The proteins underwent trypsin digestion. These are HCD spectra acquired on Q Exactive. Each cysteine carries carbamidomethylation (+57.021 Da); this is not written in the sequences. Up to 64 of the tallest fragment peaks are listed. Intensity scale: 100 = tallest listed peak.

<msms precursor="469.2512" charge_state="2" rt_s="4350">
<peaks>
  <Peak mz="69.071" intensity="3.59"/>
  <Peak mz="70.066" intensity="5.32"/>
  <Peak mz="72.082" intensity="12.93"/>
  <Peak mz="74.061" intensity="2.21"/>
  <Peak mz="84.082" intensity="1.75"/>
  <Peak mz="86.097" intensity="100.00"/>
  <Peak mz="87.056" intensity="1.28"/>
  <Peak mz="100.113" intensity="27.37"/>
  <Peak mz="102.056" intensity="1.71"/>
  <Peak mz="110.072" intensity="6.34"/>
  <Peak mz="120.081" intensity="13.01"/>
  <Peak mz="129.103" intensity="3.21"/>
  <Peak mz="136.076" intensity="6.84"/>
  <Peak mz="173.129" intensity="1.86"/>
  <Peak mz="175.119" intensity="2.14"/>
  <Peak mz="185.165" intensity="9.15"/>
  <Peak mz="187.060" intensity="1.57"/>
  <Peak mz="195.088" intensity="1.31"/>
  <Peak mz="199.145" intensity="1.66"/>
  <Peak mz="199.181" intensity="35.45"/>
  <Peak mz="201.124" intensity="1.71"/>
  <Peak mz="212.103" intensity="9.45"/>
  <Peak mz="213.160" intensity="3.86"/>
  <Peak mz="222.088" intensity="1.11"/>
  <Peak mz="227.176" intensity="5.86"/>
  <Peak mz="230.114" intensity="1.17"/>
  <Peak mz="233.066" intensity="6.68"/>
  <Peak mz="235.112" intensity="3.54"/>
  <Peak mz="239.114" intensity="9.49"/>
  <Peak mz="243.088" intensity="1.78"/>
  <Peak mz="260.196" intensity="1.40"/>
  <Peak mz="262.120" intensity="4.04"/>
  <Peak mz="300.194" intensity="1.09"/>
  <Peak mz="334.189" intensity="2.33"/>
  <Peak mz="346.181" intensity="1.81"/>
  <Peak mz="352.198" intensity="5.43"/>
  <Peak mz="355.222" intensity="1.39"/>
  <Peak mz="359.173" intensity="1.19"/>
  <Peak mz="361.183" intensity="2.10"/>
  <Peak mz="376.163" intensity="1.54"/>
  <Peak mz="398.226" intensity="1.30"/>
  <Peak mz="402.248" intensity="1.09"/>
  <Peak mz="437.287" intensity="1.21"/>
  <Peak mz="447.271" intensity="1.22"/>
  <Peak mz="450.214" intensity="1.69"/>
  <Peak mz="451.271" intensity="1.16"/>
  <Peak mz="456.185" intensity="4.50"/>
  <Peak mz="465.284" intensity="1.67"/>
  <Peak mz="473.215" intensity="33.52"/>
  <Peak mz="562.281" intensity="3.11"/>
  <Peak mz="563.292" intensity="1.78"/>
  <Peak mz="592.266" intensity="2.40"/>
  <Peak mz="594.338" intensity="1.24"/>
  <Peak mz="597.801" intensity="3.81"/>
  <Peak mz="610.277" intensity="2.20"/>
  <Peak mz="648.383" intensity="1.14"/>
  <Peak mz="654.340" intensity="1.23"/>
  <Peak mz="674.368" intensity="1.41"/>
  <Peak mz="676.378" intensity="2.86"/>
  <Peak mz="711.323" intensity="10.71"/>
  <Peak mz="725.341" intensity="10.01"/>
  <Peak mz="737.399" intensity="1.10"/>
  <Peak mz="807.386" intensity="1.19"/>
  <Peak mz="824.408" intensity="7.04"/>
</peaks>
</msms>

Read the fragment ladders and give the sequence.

The neutral mass of the precursor (m/z 469.2512, 2+) is 936.488 Da.

Stepping through the y ions from the C-terminus, beginning from water plus a proton (19.018):
y1 175.119: +156.101 = R
y3 402.248: +227.129 = maybe A + R, or L/I + N, or Q + V; order not shown
y4 562.281: +160.033 = C(+57.02)
y5 725.341: +163.060 = Y
y6 824.408: +99.067 = V
What is left from the last y ion to MH+: 113.09 = L/I

These steps get as far as LVYC(227.129 Da)R, leaving the gaps open. L is written for L/I.

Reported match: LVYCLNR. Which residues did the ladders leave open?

227.129: LN, 227.127 by calculation
Its calculated mass is 936.485 Da, and the precursor gives 936.488.

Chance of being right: 0.98
Annotated peaks:
* 72.082 = immonium V
* 86.097 = immonium L/I
* 87.056 = immonium N
* 136.076 = immonium Y
* 175.119 = y1
* 185.165 = a2
* 213.160 = b2
* 402.248 = y3
* 562.281 = y4
* 725.341 = y5
* 807.386 = y6-NH3
* 824.408 = y6